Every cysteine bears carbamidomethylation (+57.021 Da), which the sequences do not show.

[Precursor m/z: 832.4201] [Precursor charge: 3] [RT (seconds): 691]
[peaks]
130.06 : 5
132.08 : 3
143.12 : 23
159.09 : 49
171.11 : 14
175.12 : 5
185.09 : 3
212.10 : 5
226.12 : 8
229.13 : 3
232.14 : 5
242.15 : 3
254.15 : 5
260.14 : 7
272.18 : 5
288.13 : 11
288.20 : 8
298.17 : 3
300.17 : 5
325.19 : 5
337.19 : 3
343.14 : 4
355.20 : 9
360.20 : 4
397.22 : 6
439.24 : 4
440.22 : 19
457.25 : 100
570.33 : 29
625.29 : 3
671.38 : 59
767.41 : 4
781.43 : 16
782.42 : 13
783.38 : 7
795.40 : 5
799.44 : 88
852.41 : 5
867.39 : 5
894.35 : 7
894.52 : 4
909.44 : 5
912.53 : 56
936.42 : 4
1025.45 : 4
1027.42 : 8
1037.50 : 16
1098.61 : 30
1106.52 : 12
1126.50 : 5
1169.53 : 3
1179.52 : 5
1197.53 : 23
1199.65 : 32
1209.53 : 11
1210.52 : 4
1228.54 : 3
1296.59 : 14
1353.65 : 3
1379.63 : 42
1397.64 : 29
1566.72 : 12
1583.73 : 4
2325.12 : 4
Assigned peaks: 175.12 y1 +R, 232.14 y2 +G, 360.20 y3 +Q, 457.25 y4 +P, 229.13 y4^2+, 570.33 y5 +L, 671.38 y6 +T, 799.44 y7 +Q, 912.53 y8 +L, 1098.61 y9 +W, 1199.65 y10 +T, 2325.12 y21, 171.11 b2 +AV, 795.40 b8, 852.41 b9 +G, 909.44 b10 +G, 1037.50 b11 +Q, 1197.53 b12 +C, 1296.59 b13 +V, 1397.64 b14 +T, 1583.73 b15 +W, 439.24 y4-H2O, 440.22 y4-NH3, 781.43 y7-H2O, 782.42 y7-NH3, 894.52 y8-H2O, 254.15 b3-H2O, 355.20 b4-H2O, 1179.52 b12-H2O, 1379.63 b14-H2O, 143.12 a2, 1169.53 a12, 226.12 int(PQ), 242.15 int(LQ), 260.14 int(TW-CO), 288.13 int(TW), 159.09 imm(W)
Top candidate: AVTTLDGHGGQCVTWLQTLPQGR
Est. probability: 0.99
PTMs: only the fixed ones; Mass error: -0.1 ppm; Intensity explained: 83%; Backbone bonds with an ion: 16 of 22; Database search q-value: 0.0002; Order taken from the database: A1-V2, T3-H8

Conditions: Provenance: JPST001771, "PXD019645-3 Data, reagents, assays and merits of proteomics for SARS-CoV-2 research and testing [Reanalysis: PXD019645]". Conditions of this sample: material: cells. Protein cleavage by trypsin. Instrument = Orbitrap Fusion Lumos.